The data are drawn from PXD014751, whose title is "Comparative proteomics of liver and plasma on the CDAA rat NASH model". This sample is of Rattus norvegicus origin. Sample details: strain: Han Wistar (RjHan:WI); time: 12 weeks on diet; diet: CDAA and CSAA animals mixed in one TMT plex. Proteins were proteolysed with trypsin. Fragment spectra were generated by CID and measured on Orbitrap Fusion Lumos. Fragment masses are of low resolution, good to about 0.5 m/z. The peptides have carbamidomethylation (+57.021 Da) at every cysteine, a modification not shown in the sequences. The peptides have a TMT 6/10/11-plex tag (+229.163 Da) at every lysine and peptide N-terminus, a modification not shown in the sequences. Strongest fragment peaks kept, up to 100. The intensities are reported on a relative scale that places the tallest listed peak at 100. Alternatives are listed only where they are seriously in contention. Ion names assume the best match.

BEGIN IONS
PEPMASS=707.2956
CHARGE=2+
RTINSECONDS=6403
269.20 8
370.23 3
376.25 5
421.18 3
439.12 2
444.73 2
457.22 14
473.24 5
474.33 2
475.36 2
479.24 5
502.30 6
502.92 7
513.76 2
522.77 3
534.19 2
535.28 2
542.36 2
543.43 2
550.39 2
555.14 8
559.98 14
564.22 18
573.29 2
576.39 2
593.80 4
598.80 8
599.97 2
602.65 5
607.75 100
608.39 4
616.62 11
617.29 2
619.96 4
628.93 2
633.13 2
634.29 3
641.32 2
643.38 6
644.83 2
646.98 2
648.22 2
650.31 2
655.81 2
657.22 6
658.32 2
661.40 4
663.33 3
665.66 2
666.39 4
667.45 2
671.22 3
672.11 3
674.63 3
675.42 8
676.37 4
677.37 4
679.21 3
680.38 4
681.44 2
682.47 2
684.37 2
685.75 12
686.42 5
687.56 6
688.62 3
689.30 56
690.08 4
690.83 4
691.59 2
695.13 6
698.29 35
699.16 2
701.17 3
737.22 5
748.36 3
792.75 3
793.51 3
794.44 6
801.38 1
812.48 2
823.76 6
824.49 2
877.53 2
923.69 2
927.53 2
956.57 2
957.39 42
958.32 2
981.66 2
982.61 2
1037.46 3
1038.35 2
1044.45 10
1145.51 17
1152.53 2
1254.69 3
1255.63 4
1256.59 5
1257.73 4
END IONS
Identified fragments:
  269.20 y2
  370.23 y3
  457.22 y4
  666.39 b3
  667.45 b3 M+1
  677.37 y6
  698.29 precursor-H2O++
  748.36 y7
  794.44 b5
  957.39 b6
  958.32 b6 M+1
  1037.46 y9
  1038.35 y9 M+1
  1044.45 b7
  1145.51 b8
Sequence: M[Oxidation]CEAGYSTSY
How sure: almost certain
PTMs: oxidation on M1; Formula: C56[13C]4H89N12[15N]O22S2; Share of listed intensity explained: 25%; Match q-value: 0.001; Source protein: Cathepsin B (Ctsb, P00787); Protein positions: 210-219; Species: Rattus norvegicus